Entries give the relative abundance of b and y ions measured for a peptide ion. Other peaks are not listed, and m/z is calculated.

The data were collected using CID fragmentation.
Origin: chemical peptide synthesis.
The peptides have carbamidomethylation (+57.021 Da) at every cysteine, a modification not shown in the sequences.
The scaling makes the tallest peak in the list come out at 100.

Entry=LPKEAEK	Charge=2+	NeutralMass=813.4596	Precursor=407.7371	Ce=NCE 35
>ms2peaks
147.113   9 y1
211.144   7 b2
270.163   1 b5^2
276.155   2 y2
302.669   36 y5^2
339.239   4 b3
347.193   8 y3
351.195   100 y6^2
468.282   8 b4
476.235   12 y4
539.319   3 b5
604.330   24 y5
668.361   22 b6
701.383   33 y6
$$$$

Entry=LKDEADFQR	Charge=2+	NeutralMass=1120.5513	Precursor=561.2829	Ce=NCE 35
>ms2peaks
175.119   1 y1
242.186   13 b2
283.140   1 y4^2
303.178   2 y2
336.664   1 b6^2
357.213   8 b3
383.180   1 y6^2
410.198   1 b7^2
440.693   1 y7^2
450.246   23 y3
474.227   1 b8^2
486.256   4 b4
504.741   29 y8^2
565.273   1 y4
636.310   17 y5
672.320   14 b6
765.353   18 y6
819.388   1 b7
880.380   100 y7
947.447   3 b8
1008.474   1 y8
$$$$

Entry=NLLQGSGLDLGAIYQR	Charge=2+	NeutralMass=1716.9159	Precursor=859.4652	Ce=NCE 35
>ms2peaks
303.178   8 y2
341.218   25 b3
466.241   98 y3
468.251   2 y8^2
469.277   9 b4
526.298   5 b5
553.304   1 y10^2
579.325   59 y4
613.330   10 b6
625.330   2 y12^2
650.362   28 y5
670.352   4 b7
689.360   28 y13^2
707.383   100 y6
745.902   76 y14^2
783.436   19 b8
802.444   6 y15^2
820.468   41 y7
898.463   23 b9
935.495   75 y8
1011.547   33 b10
1048.579   18 y9
1068.568   12 b11
1105.600   57 y10
1139.605   28 b12
1192.632   22 y11
1249.654   98 y12
1252.690   52 b13
1377.712   45 y13
1415.753   11 b14
1490.796   8 y14
1543.812   8 b15
$$$$

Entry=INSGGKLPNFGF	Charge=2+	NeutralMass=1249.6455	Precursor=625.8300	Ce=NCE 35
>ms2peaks
223.108   5 y2
228.134   23 b2
279.156   1 b6^2
315.166   9 b3
370.176   9 y3
372.188   2 b4
384.224   1 b8^2
429.209   2 b5
441.246   1 b9^2
484.219   3 y4
512.267   6 y10^2
514.780   19 b10^2
543.291   30 b11^2
557.304   16 b6
569.288   17 y11^2
581.272   63 y5
670.388   50 b7
694.356   26 y6
767.441   3 b8
822.451   6 y7
879.472   16 y8
881.484   16 b9
936.494   32 y9
1023.526   100 y10
1028.552   11 b10
1085.574   3 b11
1137.569   6 y11
$$$$